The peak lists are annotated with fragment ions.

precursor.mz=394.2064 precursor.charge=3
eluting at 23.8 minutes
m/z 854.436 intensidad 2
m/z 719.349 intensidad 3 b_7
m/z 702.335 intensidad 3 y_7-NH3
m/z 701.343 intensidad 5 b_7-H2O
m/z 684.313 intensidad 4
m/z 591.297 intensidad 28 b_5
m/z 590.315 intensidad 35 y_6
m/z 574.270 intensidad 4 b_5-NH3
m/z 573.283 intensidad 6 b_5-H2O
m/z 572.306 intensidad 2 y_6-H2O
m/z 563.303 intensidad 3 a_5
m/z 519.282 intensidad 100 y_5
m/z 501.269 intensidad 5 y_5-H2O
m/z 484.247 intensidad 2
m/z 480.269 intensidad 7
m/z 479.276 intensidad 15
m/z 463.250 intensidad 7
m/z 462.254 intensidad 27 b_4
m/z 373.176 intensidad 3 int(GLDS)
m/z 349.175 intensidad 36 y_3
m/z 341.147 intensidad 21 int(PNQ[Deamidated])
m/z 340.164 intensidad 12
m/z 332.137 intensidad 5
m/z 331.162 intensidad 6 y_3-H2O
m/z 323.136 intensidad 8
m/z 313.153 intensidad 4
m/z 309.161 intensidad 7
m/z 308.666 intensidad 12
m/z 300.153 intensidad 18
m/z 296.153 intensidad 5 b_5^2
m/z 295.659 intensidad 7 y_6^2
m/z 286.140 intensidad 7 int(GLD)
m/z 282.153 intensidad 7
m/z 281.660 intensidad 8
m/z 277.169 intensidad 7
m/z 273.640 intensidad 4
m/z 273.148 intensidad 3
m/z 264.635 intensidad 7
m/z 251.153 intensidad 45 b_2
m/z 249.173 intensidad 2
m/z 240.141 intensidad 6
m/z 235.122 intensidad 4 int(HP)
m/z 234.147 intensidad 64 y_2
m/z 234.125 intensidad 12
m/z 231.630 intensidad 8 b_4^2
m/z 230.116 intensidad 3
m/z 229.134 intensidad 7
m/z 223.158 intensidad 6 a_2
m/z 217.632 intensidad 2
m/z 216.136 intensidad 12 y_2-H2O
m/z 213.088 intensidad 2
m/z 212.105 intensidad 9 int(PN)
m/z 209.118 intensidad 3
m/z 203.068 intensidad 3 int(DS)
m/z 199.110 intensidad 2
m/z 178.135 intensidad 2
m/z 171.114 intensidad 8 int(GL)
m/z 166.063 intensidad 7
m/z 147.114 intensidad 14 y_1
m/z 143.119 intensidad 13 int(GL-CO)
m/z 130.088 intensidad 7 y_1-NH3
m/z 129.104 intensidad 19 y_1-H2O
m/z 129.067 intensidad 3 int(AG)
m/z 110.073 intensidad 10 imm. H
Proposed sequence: LHPNQ[Deamidated]AGLDSK (likely, 70%); alternatively LHPN[Deamidated]QAGLDSK (unlikely, 30%)
Protein: Protein THEMIS (THEMIS, Q8N1K5); Taxon: Homo sapiens; Precursor neutral mass: 1179.597 Da

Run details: The specimen is from Homo sapiens. Enzyme used for proteolysis: trypsin. The technique used to fragment the peptides was HCD.